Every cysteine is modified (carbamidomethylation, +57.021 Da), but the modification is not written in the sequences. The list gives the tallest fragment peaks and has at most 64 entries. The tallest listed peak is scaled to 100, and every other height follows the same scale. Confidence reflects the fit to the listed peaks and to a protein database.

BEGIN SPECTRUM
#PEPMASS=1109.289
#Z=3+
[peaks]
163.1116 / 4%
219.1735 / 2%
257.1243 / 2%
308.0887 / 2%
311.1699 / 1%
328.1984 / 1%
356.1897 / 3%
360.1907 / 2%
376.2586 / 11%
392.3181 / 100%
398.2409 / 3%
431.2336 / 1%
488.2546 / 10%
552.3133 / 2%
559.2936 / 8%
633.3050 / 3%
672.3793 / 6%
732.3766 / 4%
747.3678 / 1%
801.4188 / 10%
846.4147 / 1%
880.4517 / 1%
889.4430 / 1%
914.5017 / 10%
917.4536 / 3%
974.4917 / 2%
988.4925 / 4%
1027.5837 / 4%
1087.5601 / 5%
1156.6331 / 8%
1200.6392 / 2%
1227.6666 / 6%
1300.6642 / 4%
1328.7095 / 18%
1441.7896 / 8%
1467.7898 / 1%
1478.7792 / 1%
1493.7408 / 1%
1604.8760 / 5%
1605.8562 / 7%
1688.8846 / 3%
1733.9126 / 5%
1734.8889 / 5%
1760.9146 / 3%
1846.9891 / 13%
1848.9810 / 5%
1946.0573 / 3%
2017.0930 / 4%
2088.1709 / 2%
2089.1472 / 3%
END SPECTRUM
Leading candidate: unassigned

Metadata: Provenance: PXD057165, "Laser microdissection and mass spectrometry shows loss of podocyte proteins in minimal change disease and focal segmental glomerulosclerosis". The sample under study is from Homo sapiens. Conditions of this sample: material: kidney glomeruli (laser-microdissected, FFPE biopsy); clinical group: primary focal segmental glomerulosclerosis. Digestion was done with trypsin. The instrument used was Q Exactive.